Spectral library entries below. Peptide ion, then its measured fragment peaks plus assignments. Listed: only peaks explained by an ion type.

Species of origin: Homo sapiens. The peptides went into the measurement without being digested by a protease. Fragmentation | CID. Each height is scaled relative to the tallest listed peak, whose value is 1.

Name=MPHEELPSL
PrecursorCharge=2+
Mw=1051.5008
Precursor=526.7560
Mass       intensity  assignment
--------------------------------
185.092    0.05       PS internal
211.144    0.02       LP internal
219.134    0.04       y2
298.176    0.12       y3-H2O
316.186    0.52       y3
403.705    0.21       y7-H2O²⁺
417.694    0.13       b7²⁺
429.270    0.05       y4
452.205    0.08       b8-H2O²⁺
452.236    0.02       y8-H2O²⁺
461.210    0.22       b8²⁺
509.236    0.07       HEEL internal
606.289    0.02       PHEEL internal
624.245    0.08       b5
719.318    0.03       b6-H2O
737.329    1.00       b6
834.380    0.03       b7
921.411    0.13       b8
Probability: 98%

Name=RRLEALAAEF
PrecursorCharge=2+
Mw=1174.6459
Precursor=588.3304
Mass       intensity  assignment
--------------------------------
201.087    0.03       EA internal
277.119    0.10       y2-H2O
313.210    0.02       b2
313.690    0.03       b5²⁺
361.719    0.02       b6-NH3²⁺
370.232    0.10       b6²⁺
397.238    0.08       b7-NH3²⁺
405.751    0.23       b7²⁺
426.293    0.05       b3
432.756    0.07       b8-NH3²⁺
441.270    0.36       b8²⁺
497.280    0.10       b9-NH3²⁺
505.791    1.00       b9²⁺
538.309    0.04       b4-NH3
555.337    0.06       b4
609.348    0.07       b5-NH3
626.375    0.02       b5
722.432    0.11       b6-NH3
793.469    0.18       b7-NH3
810.497    0.03       b7
864.507    0.16       b8-NH3
881.532    0.04       b8
993.552    0.06       b9-NH3
Probability: 99%